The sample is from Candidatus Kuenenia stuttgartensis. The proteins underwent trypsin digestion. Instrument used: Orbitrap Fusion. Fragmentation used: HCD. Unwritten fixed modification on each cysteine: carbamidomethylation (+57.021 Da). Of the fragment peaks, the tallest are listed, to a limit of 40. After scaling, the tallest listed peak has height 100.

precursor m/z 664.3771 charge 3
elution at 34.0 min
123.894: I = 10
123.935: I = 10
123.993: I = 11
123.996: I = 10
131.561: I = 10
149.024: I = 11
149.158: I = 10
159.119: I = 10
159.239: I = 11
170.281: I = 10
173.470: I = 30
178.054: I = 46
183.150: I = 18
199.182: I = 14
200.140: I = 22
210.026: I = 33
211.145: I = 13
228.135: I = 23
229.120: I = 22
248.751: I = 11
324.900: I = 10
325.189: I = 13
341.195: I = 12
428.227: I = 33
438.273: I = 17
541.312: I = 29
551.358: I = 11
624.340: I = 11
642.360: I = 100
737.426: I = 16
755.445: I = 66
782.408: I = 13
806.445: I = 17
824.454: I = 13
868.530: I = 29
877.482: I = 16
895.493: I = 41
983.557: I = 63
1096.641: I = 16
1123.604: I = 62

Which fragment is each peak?
a2 (183.150) | int IN-CO (200.140) | b2 (211.145) | int IN (228.135) | int ID (229.120) | int PIN (325.189) | y3 (341.195) | y4 (428.227) | b4 (438.273) | y5 (541.312) | b5 (551.358) | int PINLAD (624.340) | y6 (642.360) | b7 (737.426) | y7 (755.445) | b8-H2O (806.445) | b8 (824.454) | y8 (868.530) | b9-H2O (877.482) | b9 (895.493) | y9 (983.557) | y10 (1096.641) | b11 (1123.604)

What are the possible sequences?
IPINLADSAIDLLTLSGHK
Confidence: 0.95

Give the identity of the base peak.
The peak at m/z 642.360 is y6: the last 6 residues (TLSGHK), charge 1+.

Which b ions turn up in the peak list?
b2, b4, b5, b7, b8, b9 and b11.

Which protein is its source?
Cysteine desulfurase (nifS, Q1Q2D8, Kuenenia stuttgartiensis), residues 183 to 201.

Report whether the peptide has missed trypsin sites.
Count: 0.